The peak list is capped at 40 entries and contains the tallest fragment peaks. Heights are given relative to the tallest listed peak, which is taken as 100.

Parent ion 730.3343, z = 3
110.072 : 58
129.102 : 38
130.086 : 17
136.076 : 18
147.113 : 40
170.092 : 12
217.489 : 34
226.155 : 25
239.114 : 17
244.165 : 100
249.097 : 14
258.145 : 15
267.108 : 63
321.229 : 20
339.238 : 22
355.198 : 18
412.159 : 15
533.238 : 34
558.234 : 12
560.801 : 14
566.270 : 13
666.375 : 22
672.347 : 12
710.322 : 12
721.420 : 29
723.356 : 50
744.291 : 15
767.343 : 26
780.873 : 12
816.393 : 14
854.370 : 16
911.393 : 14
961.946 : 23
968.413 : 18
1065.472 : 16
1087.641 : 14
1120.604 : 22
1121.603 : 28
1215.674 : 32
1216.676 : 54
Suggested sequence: HEYQAN[Deamidated]GPEDLNRTCIAEK [0.90]
Mods: deamidation on N6; Intensity explained: 41%; Bonds covered: 5 of 18; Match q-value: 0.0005; Precursor neutral mass: 2187.981 Da
Fragment matches: 110.072 is imm. H, 129.102 is y1-H2O, 130.086 is y1-NH3, 136.076 is imm. Y, 147.113 is y1, 239.114 is a2, 249.097 is b2-H2O, 258.145 is y2-H2O, 267.108 is b2, 412.159 is b3-H2O, 558.234 is b4, 723.356 is y13++, 744.291 is b6, 780.873 is y14++, 816.393 is y15++, 961.946 is y17++

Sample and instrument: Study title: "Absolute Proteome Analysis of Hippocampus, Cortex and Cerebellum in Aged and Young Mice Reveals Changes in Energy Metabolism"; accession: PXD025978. The sample originates from Mus musculus. The sample: strain: C57BL/10J; extract: SDS lysate, MED FASP LysC and trypsin digest. Proteolysis: trypsin. Setup: Q Exactive HF, HCD.